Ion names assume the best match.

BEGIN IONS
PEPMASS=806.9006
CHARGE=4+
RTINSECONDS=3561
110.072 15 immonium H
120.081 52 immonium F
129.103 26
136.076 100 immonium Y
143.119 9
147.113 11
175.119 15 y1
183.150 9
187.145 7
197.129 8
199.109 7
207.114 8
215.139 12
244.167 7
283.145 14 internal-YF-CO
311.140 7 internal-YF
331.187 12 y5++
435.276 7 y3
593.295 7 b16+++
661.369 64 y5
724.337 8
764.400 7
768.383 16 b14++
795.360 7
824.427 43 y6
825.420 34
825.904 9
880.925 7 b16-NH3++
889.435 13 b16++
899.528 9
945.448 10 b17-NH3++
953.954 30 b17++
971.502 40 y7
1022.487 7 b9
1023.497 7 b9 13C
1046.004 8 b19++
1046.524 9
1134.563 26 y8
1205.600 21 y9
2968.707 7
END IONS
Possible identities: {"EGIHAQQ(+0.98)KEPM(+15.99)IGVNQELAYFYPELFR": 0.40, "EGIHAQ(+0.98)QKEPM(+15.99)IGVNQELAYFYPELFR": 0.40, "anything else": 0.20}
The site of the modification is ambiguous.
Measured neutral mass: 3223.573 Da

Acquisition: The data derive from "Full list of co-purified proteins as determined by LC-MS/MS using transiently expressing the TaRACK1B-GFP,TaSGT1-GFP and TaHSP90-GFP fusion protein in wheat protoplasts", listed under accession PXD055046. Organism(s): Triticum aestivum. Sample conditions: material: protoplasts; genotype: transient expression of TaSGT1-GFP; treatment: bait TaSGT1-GFP; time: 16 h after transfection; extract: immunoprecipitation eluate. The protease here was trypsin. Fragmentation type: HCD.